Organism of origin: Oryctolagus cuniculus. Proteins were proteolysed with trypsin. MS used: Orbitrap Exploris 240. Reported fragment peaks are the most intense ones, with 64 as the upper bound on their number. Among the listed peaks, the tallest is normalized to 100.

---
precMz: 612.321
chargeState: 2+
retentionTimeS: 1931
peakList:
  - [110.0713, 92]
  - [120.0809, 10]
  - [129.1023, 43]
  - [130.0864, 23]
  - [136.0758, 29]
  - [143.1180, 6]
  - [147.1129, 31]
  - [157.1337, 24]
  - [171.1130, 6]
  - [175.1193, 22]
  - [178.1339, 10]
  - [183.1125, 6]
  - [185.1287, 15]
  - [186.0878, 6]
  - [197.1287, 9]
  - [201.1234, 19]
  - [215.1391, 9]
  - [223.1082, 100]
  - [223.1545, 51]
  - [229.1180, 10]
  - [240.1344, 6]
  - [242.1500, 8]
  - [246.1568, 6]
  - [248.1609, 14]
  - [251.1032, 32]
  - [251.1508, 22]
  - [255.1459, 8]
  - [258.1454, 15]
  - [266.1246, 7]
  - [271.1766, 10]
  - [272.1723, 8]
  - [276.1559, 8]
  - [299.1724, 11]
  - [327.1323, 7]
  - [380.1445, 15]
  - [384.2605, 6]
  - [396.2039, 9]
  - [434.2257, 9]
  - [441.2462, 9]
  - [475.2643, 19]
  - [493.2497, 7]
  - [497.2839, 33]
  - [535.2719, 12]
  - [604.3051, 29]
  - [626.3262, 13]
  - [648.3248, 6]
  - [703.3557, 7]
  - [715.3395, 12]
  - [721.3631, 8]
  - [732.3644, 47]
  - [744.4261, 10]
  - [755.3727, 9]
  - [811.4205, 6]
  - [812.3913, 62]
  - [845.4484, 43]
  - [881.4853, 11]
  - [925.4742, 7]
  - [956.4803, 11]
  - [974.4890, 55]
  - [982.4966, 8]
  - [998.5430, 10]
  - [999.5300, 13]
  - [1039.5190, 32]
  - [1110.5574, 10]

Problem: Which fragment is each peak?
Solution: 175.1193 is y1 +R | 272.1723 is y2 +P | 497.2839 is y4 +PQ | 626.3262 is y5 +E | 755.3727 is y6 +E | 812.3913 is y7 +G | 925.4742 is y8 +I | 982.4966 is y9 +G | 1039.5190 is y10 +G | 1110.5574 is y11 +A | 185.1287 is b2 +LA | 242.1500 is b3 +G | 299.1724 is b4 +G | 255.1459 is y2-NH3 | 157.1337 is a2 | 271.1766 is a4 | 186.0878 is internal-AGG

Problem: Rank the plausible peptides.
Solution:
1. LAGGIGEEPQPR | near certain

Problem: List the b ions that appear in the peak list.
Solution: b2, b3 and b4.